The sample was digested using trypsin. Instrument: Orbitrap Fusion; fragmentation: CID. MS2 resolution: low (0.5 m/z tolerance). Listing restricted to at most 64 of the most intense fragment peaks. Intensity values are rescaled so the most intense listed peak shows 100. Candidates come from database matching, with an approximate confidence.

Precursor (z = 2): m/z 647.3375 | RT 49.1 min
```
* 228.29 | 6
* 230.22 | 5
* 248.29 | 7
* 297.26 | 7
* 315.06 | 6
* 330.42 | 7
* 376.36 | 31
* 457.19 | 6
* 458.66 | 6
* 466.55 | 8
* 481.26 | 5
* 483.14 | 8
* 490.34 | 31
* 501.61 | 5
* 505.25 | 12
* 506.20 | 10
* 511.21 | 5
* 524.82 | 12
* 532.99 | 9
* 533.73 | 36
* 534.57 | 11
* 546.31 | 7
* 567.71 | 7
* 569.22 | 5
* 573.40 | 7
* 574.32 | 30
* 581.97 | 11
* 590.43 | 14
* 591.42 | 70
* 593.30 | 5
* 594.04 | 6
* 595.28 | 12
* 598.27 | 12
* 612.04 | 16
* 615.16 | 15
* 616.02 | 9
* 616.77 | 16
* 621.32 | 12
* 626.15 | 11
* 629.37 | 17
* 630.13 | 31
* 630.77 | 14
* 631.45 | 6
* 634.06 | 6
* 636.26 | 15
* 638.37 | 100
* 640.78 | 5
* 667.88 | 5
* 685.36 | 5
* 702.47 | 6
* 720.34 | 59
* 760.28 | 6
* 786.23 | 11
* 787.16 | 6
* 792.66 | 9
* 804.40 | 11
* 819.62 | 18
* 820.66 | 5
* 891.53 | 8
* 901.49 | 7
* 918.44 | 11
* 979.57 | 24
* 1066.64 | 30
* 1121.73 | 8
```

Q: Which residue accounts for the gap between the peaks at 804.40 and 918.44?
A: Observed 114.04, residue mass 114.04, matched to asparagine (N).

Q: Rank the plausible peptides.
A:
1) NLSC(cam)VETNK(tmt) [99%]

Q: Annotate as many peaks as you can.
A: b2 (228.29); b3-H2O (297.26); y1 (376.36); b4-H2O (457.19); y2 (490.34); y7-H2O++ (524.82); y7++ (533.73); a5 (546.31); y3-H2O (573.40); b5 (574.32); y8++ (590.43); y3 (591.42); p-H2O++ (638.37); b6-H2O (685.36); y4-H2O (702.47); y4 (720.34); b7 (804.40); y5 (819.62); y5 13C (820.66); b8-NH3 (901.49); b8 (918.44); y6 (979.57); y7 (1066.64)

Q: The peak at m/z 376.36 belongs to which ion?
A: m/z 376.36 = y1; the last residue (K), charge 1+.

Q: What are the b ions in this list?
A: b2, b5, b7 and b8.

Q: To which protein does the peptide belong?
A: Importin subunit alpha (PAPYR_3162, A0ABQ8UMY3), residues 311 to 319.

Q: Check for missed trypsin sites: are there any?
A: None.